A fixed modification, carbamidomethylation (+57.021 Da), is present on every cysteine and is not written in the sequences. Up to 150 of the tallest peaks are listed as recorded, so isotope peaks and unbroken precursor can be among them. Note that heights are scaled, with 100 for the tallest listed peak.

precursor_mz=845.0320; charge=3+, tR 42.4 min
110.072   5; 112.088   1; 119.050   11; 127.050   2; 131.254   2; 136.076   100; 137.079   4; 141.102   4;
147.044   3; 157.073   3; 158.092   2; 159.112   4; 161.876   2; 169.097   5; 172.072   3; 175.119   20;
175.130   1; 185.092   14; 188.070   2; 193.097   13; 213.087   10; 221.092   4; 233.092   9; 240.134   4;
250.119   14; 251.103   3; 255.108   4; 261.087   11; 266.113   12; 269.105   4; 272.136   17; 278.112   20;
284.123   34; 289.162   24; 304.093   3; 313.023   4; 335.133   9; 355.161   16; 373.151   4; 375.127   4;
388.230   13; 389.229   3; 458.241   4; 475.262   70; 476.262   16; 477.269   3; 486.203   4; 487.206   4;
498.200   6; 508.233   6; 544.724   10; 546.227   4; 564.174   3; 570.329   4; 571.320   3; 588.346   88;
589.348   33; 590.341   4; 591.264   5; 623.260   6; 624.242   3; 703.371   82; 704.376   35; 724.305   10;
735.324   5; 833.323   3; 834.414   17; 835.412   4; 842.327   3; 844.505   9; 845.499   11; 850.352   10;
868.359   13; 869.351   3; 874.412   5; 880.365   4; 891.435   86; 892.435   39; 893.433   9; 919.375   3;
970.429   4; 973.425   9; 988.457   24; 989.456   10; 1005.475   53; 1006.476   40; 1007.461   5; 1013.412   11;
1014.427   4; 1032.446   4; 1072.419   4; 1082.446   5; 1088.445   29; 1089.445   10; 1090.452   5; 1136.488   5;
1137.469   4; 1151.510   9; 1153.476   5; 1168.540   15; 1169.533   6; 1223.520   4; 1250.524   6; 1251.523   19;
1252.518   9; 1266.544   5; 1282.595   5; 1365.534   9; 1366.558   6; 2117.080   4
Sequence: DPAAMHTGSYGYNYNGMDLSVNR, probability 99%
Chemical formula: C107H157N31O37S2
Calculated mass: 2532.0798 Da
Error: -2.2 ppm
Share of listed intensity explained: 81%
Bonds covered: 19 of 22
Taxon: Homo sapiens
Order not shown by the fragments: D1-P2, G8-S9, Y10-G11
Fragment annotation: 175.12 y1, 289.16 y2, 388.23 y3, 475.26 y4, 588.35 y5, 703.37 y6, 834.41 y7, 891.44 y8, 1005.48 y9, 1168.54 y10, 1282.60 y11, 213.09 b2, 284.12 b3, 355.16 b4, 486.20 b5, 623.26 b6, 724.31 b7, 868.36 b9, 1088.45 b11, 544.72 b11(2+), 158.09 y1-NH3, 272.14 y2-NH3, 570.33 y5-H2O, 571.32 y5-NH3, 874.41 y8-NH3, 988.46 y9-NH3, 1151.51 y10-NH3, 266.11 b3-H2O, 1013.41 b10-H2O, 185.09 a2, 141.10 int. PA-CO, 169.10 int. PA, 172.07 int. NG, 193.10 int. YG-CO, 221.09 int. YG, 233.09 int. SY-H2O, 240.13 int. PAA, 250.12 int. YN-CO, 251.10 int. SY, 269.11 int. MH, 278.11 int. YN, 335.13 int. GYN, 498.20 int. YGYN, 508.23 int. PAAMH, 110.07 H immonium, 112.09 R-NH3 immonium, 136.08 Y immonium, 137.08 Y immonium isotope, 476.26 y4 isotope, 477.27 y4 2nd isotope, 589.35 y5 isotope, 704.38 y6 isotope, 835.41 y7 isotope, 892.44 y8 isotope, 893.43 y8 2nd isotope, 989.46 y9-NH3 isotope, 1006.48 y9 isotope, 1089.45 b11 isotope, 1090.45 b11 2nd isotope

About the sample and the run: The analysed material came from Homo sapiens. Peptides were generated by digestion with trypsin. Ions fragmented via HCD.